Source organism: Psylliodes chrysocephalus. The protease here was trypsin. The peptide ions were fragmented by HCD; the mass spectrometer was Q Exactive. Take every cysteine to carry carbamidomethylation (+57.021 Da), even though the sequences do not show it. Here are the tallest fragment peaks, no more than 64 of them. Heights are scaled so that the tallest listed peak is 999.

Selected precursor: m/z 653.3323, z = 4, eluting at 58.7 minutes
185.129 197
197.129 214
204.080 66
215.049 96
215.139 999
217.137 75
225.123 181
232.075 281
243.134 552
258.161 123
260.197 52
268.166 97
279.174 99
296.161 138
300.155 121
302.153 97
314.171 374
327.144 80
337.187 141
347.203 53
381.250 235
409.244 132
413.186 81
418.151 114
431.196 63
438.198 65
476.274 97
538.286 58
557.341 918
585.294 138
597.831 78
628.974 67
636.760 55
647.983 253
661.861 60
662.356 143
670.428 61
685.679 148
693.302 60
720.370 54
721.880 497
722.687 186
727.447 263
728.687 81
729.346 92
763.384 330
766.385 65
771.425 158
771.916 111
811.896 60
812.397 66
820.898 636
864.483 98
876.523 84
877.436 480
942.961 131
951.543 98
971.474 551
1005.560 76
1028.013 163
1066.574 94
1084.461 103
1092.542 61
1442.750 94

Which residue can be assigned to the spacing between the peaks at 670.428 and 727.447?
They sit 57.019 apart, and that matches glycine (G) (residue mass 57.021).

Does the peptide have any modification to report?
No reportable modification.

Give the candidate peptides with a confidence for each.
ELAIELGMIDSDEKDSHGIPLTAR
Confidence: 0.99

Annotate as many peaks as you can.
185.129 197 internal-LA
197.129 214 n/a
204.080 66 n/a
215.049 96 n/a
215.139 999 a(2)
217.137 75 n/a
225.123 181 b(2)-H2O
232.075 281 n/a
243.134 552 b(2)
258.161 123 n/a
260.197 52 n/a
268.166 97 internal-GIP
279.174 99 y(5)(2+)
296.161 138 b(3)-H2O
300.155 121 internal-ELG
302.153 97 internal-LGM
314.171 374 b(3)
327.144 80 n/a
337.187 141 n/a
347.203 53 y(3)
381.250 235 internal-GIPL
409.244 132 b(4)-H2O
413.186 81 n/a
418.151 114 n/a
431.196 63 internal-ELGM
438.198 65 n/a
476.274 97 y(9)(2+)
538.286 58 b(5)-H2O
557.341 918 y(5)
585.294 138 y(16)(3+)
597.831 78 y(11)(2+)
628.974 67 y(17)(3+)
636.760 55 n/a
647.983 253 y(18)(3+)
661.861 60 n/a
662.356 143 y(12)(2+)
670.428 61 y(6)
685.679 148 y(19)(3+)
693.302 60 n/a
720.370 54 n/a
721.880 497 n/a
722.687 186 n/a
727.447 263 y(7)
728.687 81 y(20)(3+)
729.346 92 n/a
763.384 330 y(14)(2+)
766.385 65 y(21)(3+)
771.425 158 n/a
771.916 111 n/a
811.896 60 y(15)-H2O(2+)
812.397 66 y(15)-NH3(2+)
820.898 636 y(15)(2+)
864.483 98 n/a
876.523 84 n/a
877.436 480 y(16)(2+)
942.961 131 y(17)(2+)
951.543 98 y(9)
971.474 551 y(18)(2+)
1005.560 76 n/a
1028.013 163 y(19)(2+)
1066.574 94 y(10)
1084.461 103 n/a
1092.542 61 y(20)(2+)
1442.750 94 n/a

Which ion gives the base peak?
That's a(2) at m/z 215.139, in other words the first 2 residues (EL), charge 1+, minus CO.

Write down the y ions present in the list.
y3, y5, y6, y7, y9, y10, y11, y12, y14, y15, y16, y17, y18, y19, y20 and y21.

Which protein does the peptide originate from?
1-Cys peroxiredoxin (PSYICH_LOCUS8842, A0A9P0GD88), residues 105 to 128.

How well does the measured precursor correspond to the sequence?
m/z calculated: 653.3324. Resulting error: -0.2 ppm.